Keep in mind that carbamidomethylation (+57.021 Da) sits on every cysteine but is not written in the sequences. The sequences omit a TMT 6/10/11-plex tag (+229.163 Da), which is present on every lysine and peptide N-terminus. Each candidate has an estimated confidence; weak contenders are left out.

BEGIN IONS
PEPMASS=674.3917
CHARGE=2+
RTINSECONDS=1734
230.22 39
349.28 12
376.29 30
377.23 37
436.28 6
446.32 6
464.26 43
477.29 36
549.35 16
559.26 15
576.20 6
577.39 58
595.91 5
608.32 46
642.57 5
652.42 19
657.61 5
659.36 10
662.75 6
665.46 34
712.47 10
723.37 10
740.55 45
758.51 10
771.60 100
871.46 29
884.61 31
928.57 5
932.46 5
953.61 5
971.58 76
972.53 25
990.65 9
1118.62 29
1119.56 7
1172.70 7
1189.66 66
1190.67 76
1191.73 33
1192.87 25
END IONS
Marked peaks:
a_1+ 349.28
y_1+ 376.29
b_1+ 377.23
a_2+ 436.28
b_2-H2O+ 446.32
b_2+ 464.26
y_2+ 477.29
a_3+ 549.35
b_3-H2O+ 559.26
b_3+ 577.39
y_3+ 608.32
precursor-H2O++ 665.46
a_4+ 712.47
b_4-NH3+ 723.37
b_4+ 740.55
y_4+ 771.60
b_5+ 871.46
y_5+ 884.61
y_6-H2O+ 953.61
y_6+ 971.58
b_6+ 972.53
Proposed peptides:
1. FSIYMTK	99%
Elemental formula: C58[13C]8H104N10[15N]2O15S
Theoretical neutral mass: 1346.7674 Da
Explained intensity: 65%
Cleavages seen: 6 of 6
Protein: Aspartate aminotransferase, mitochondrial (GOT2, P00505)
Location: 398-404
Precursor neutral mass: 1346.769 Da
Cleavage: one end was not made by the enzyme
Order taken from the database: none

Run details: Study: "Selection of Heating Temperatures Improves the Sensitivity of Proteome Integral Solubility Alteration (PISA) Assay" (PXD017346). Sample: Homo sapiens. Conditions of this sample: material: cell line lysate. Proteins were cut into peptides with trypsin. These are CID spectra acquired on Orbitrap Fusion. Low-resolution MS/MS; allow 0.5 m/z on fragment masses.